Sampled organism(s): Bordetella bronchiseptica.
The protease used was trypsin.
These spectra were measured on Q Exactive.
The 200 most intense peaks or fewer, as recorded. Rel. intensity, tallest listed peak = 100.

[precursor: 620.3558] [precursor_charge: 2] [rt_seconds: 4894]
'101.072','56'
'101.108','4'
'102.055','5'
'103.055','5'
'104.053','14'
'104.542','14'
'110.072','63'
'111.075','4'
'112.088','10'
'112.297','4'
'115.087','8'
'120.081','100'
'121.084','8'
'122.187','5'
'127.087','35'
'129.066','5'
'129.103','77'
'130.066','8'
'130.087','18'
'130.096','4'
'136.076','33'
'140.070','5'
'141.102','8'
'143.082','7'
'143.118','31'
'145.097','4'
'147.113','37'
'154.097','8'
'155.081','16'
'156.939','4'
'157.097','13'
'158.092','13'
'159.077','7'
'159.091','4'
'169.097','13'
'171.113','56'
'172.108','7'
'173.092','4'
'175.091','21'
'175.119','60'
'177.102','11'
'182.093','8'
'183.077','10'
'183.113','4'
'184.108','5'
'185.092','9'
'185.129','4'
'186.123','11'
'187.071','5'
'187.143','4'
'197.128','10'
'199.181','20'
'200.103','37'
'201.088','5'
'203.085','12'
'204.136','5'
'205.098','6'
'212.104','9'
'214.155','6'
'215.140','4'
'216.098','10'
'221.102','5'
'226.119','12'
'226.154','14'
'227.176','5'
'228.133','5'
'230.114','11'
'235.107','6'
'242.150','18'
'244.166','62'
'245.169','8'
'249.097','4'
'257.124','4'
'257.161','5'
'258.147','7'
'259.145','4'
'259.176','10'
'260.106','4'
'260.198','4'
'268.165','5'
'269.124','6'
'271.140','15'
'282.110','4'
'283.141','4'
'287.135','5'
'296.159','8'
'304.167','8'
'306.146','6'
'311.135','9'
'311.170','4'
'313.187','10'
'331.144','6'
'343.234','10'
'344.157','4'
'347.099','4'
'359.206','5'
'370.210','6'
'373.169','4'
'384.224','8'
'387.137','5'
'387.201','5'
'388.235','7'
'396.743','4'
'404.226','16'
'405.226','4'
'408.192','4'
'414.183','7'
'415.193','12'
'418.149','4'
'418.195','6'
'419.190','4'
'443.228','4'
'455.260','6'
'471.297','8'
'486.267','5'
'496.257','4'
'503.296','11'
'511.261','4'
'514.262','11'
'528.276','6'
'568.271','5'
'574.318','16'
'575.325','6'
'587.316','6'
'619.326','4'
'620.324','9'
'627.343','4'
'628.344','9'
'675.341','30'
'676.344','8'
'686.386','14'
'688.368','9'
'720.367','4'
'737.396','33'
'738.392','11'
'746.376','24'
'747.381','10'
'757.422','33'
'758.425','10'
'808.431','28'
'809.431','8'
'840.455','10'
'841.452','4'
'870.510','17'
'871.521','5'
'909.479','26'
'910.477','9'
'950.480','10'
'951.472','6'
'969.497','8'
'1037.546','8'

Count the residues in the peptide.
The peptide is 13 residues long.

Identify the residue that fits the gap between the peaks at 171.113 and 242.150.
The two peaks differ by 71.037; this matches alanine (A), residue mass 71.037.

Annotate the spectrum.
y1-H2O 129.103 | y2 244.166 | imm Q 101.072 | b2 171.113 | y1 147.113 | y8 757.422 | a2 143.118 | b9-H2O 808.431 | y1-NH3 130.087 | b3 242.150 | y9 870.510 | int(AAQ) 271.140 | y2-H2O 226.154 | y7 686.386 | int(AQL) 313.187 | y3 343.234 | y8 isotope 758.425 | b9-H2O isotope 809.431 | int(AAQL) 384.224 | y2 isotope 245.169 | y5 471.297 | b4 370.210 | a3 214.155 | int(ASQ-H2O) 269.124 | int(GAV) 228.133 | y9 isotope 871.521 | int(ASQ) 287.135 | int(AVP) 268.165 | imm K 101.108 | int(ASQG) 344.157 | int(QGA) 257.124

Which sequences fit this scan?
VAAQLASQGAVPK
Confidence: 99%

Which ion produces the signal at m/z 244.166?
The peak at m/z 244.166 is assigned to y2, which represents the last 2 residues (PK), charge 1+.

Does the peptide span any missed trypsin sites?
No site was missed.

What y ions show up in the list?
y1, y2, y3, y5, y7, y8 and y9.

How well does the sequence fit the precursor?
Against the calculated m/z of 620.3564, the error is -1.0 ppm.